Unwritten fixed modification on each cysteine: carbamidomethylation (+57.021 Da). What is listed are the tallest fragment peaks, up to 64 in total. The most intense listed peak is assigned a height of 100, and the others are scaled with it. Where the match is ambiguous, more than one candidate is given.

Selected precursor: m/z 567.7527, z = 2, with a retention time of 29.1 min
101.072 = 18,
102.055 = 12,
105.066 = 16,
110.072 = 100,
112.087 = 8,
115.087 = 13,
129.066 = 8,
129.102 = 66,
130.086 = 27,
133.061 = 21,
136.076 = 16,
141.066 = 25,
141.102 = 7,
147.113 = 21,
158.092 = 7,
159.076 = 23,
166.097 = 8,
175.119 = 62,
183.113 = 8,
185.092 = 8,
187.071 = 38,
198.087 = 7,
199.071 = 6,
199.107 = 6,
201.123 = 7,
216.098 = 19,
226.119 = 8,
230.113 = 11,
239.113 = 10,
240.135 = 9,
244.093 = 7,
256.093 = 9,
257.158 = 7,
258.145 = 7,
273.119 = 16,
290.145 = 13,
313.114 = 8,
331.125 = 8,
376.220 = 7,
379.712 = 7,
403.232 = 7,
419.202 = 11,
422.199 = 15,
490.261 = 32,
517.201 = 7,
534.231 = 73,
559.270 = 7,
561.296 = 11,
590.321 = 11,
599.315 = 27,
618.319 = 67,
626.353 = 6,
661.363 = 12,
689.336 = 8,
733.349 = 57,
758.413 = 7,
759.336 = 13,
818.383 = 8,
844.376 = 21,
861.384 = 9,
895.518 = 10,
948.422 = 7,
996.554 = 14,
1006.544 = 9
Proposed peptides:
1. ADSQDGASIDR | 0.99
Modified residues: none; Monoisotopic mass: 1133.4949 Da; Precursor mass error: -3.6 ppm; Intensity explained: 40%; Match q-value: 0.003; Specificity: one end was not made by the enzyme; Order not fixed by the main ion series: A1-D2, S3-Q4
Peaks accounted for: y6 at 618.32, y1 at 175.12, y7 at 733.35, b2 at 187.07, y4 at 490.26, a2 at 159.08, y8-NH3 at 844.38, internal GAS at 216.10, immonium Q at 101.07, y2-NH3 at 273.12, y8-H2O 2+ at 422.20, y2 at 290.15, y5 at 561.30, b3-H2O at 256.09, immonium R-NH3 at 112.09, internal DSQ-H2O at 313.11, internal DSQ at 331.13, y3 at 403.23, y1-NH3 at 158.09, internal GAS-H2O at 198.09, internal DGA at 244.09, y9 at 948.42

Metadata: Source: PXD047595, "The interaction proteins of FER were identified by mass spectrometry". Sample: Arabidopsis thaliana. Immunoprecipitation-mass spectrometry was used to identify proteins interacting with the receptor-like kinase FERONIA in Arabidopsis, using FER-GFP transgenic plants. A control pull-down was compared with FER-GFP pull-downs at 0 h and 6 h. Recorded for this sample: genotype: FER-GFP transgenic; treatment: FER-GFP pull-down. Proteins were digested with trypsin. The instrument in this experiment was Q Exactive Plus; ions were fragmented by HCD.